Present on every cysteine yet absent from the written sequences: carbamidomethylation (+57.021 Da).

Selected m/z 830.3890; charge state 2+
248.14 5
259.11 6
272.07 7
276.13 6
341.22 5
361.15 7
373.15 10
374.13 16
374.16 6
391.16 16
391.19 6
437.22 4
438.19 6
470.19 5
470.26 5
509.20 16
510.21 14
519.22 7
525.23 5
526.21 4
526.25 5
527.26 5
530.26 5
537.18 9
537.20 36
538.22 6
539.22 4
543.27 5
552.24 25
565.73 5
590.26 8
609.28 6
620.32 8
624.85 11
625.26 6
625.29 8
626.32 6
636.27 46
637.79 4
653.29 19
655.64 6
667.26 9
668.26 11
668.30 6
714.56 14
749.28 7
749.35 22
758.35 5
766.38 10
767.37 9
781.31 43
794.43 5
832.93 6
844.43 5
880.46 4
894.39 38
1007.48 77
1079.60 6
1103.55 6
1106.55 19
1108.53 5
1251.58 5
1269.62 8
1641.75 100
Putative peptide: QFDYVILNDDFDR (very high)
Formula: C75H106N18O25
Error: +3.5 ppm
Intensity explained: 54%
Bond coverage: 8 of 12
Protein's organism: Caulobacter vibrioides
Order not fixed by the main ion series: Q1-D3, F11-R13
Annotated peaks: y3 at 437.22 | y4 at 552.24 | y5 at 667.26 | y6 at 781.31 | y7 at 894.39 | y8 at 1007.48 | y9 at 1106.55 | y10 at 1269.62 | b3 at 391.16 | b5 at 653.29 | b6 at 766.38 | b9 at 1108.53 | y10-H2O at 1251.58 | y10-H2O^2+ at 626.32 | b2-NH3 at 259.11 | b3-H2O at 373.15 | b3-NH3 at 374.13 | b4-NH3 at 537.20 | b5-NH3 at 636.27 | b6-NH3 at 749.35 | a2 at 248.14 | a5 at 625.29

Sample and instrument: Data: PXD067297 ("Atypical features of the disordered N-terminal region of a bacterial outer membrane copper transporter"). The material is from Caulobacter vibrioides NA1000. The sample: strain: NA1000; medium: PYE. Digest: trypsin. What were the spectra measured on? timsTOF Pro.